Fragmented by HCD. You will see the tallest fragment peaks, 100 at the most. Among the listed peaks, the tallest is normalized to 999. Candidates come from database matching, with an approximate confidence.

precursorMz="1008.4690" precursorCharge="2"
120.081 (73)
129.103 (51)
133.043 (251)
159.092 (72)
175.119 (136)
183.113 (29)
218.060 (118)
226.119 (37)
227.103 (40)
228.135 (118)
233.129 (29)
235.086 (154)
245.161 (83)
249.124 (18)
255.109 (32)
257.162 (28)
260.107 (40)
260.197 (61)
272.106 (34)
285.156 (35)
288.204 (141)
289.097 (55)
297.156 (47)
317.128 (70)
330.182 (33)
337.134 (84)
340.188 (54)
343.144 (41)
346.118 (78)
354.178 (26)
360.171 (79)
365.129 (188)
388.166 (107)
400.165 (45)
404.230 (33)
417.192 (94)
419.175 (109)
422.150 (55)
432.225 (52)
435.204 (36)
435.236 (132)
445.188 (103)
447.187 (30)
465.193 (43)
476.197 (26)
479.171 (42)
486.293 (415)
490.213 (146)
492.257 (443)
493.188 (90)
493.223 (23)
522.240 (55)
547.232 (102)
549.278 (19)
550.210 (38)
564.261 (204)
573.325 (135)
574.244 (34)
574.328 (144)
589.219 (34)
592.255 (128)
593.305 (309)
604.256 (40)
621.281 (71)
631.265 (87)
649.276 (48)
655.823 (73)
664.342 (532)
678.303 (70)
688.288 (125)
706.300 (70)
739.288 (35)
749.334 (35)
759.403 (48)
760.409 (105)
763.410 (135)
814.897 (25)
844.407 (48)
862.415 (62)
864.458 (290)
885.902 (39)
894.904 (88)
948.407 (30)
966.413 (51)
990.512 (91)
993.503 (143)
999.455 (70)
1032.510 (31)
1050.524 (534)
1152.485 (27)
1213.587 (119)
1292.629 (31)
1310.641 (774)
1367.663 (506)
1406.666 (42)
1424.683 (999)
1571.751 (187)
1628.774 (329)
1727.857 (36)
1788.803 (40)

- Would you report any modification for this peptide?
  Yes. Mods: carbamidomethylation on C4.

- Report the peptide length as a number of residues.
  It has 20 residues.

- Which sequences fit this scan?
    AGVC(cam)GFGGPYGETVATGPYR - near certain

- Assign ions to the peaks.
  1424.683: y14+ | 1310.641: y12+ | 1050.524: y10+ | 664.342: y6+ | 1367.663: y13+ | 492.257: y4+ | 1628.774: y16+ | 593.305: y5+ | 864.458: y8+ | 133.043: imm C(cam) | 564.261: a6+ | 365.129: internal-C(cam)GF | 1571.751: y15+ | 993.503: y9+ | 175.119: y1+ | 763.410: y7+ | 435.236: y3+ | 592.255: b6+ | 688.288: b8-H2O+ | 1213.587: y11+ | 228.135: b3+ | 218.060: internal-C(cam)G | 388.166: b4+ | 445.188: b5+ | 417.192: a5+ | 894.904: y17++ | 631.265: b7-H2O+ | 360.171: a4+ | 120.081: imm F | 655.823: y12++ | 621.281: a7+ | 317.128: internal-GVC(cam) | 706.300: b8+ | 678.303: a8+ | 999.455: precursor-H2O++ | 422.150: internal-C(cam)GFG | 966.413: b10+ | 649.276: b7+ | 1406.666: y14-H2O+ | 260.107: internal-VC(cam) | 1788.803: y17+ | 885.902: y17-H2O++ | 574.244: b6-H2O+ | 1032.510: y10-H2O+ | 1292.629: y12-H2O+ | 948.407: b10-H2O+ | 447.187: internal-PYGE | 1152.485: b12+ | 814.897: y16++

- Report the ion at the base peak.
  m/z 1424.683 is due to y14+, that is, the last 14 residues (GGPYGETVATGPYR), charge 1+.

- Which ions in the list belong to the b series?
  b3, b4, b5, b6, b7, b8, b10 and b12.